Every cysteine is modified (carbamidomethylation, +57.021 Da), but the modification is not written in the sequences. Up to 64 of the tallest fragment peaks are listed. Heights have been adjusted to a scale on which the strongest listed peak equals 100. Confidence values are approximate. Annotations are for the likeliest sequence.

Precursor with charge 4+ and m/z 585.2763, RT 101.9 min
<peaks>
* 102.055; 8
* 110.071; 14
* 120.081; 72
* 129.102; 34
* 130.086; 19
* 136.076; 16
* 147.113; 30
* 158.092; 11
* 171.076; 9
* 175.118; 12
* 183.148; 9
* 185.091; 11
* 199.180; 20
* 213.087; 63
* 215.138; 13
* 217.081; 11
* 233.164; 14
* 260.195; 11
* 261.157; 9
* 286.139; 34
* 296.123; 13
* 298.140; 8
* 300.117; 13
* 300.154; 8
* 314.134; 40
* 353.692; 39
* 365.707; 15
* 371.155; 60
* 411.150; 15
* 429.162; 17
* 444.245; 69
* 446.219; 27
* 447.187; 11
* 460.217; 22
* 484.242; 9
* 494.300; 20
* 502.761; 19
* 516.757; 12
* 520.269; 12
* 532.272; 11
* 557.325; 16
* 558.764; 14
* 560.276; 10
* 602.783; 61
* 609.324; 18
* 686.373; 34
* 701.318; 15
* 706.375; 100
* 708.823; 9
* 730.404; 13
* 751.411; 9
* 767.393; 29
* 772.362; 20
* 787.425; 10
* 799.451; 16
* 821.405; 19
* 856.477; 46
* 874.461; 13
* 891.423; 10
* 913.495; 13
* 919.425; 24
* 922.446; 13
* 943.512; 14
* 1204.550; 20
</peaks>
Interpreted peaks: 102.055 immonium E, 120.081 immonium F, 129.102 y1-H2O, 130.086 y1-NH3, 147.113 y1, 260.195 y2, 286.139 internal LGD, 296.123 internal PDT-H2O, 300.117 internal PDS, 314.134 internal PDT, 353.692 y6 2+, 429.162 internal DPDT, 447.187 internal PDSF, 460.217 b8 2+, 494.300 y4, 516.757 b9 2+, 558.764 y10-H2O 2+, 602.783 b11 2+, 609.324 y5, 701.318 b6, 706.375 y6, 708.823 b13 2+, 772.362 b7, 821.405 y7, 919.425 b8, 922.446 y8, 1204.550 b11
Match: GRKDEDAFLGDPDTDPDSFLK (99%)
Modifications: none
Chemical formula: C101H152N26O38
Precursor error: +0.0 ppm
Cleavages seen: 12 of 20
Organism: Mus musculus
Precursor neutral mass: 2337.076 Da

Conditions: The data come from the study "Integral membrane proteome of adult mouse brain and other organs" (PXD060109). organism=Mus musculus. Recorded for this sample: genotype: wild type; material: forebrain; extract: integral membrane fraction (carbonate-extracted); time: adult. Enzyme: trypsin.